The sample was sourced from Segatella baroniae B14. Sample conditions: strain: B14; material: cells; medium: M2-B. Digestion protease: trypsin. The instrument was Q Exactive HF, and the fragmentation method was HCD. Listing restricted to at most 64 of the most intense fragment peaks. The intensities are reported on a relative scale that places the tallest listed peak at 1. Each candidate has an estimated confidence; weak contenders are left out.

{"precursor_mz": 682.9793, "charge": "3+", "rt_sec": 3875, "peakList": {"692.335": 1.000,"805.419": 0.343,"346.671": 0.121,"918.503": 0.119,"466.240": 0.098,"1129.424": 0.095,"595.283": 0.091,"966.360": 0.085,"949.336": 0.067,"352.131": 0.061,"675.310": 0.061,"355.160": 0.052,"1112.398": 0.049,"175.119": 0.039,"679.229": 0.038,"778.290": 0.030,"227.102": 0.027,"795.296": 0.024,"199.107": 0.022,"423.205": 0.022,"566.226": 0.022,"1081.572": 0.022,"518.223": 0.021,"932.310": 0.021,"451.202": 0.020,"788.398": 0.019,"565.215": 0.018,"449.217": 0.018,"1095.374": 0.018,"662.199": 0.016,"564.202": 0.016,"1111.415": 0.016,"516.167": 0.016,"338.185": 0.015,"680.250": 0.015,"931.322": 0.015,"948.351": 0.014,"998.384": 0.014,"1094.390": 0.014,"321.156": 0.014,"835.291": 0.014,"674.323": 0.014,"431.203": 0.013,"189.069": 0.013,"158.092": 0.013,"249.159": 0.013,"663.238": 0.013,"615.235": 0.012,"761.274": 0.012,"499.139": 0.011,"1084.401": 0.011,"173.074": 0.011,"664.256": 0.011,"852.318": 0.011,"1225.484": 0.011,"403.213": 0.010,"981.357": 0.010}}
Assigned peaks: 175.12 y1 +R, 338.19 y2 +Y, 466.24 y3 +Q, 595.28 y4 +E, 692.34 y5 +P, 346.67 y5(2+), 805.42 y6 +I, 403.21 y6(2+), 918.50 y7 +I, 1081.57 y8 +Y, 189.07 b2 +MG, 352.13 b3 +Y, 451.20 b4 +V, 566.23 b5 +D, 795.30 b7 +ND, 852.32 b8 +G, 966.36 b9 +N, 1129.42 b10 +Y, 158.09 y1-NH3, 321.16 y2-NH3, 449.22 y3-NH3, 674.32 y5-H2O, 675.31 y5-NH3, 788.40 y6-NH3, 663.24 b6-NH3, 835.29 b8-NH3, 948.35 b9-H2O, 949.34 b9-NH3, 1111.42 b10-H2O, 1112.40 b10-NH3, 1225.48 b11-NH3, 423.21 a4, 199.11 internal-PE-CO, 227.10 internal-PE, 355.16 internal-PEQ, 518.22 internal-PEQY
First choice: MGYVDNDGNYIIPEQYR
Posterior probability: 99%
Molecular formula: C90H131N23O30S
Error: +0.4 ppm
Bond coverage: 14 of 16
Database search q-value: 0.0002
Protein: Uncharacterized protein (PBR_1849, D8DUU6)
Taxon: Segatella baroniae
Precursor neutral mass: 2045.916 Da
Order taken from the database: M1-G2, N6-D7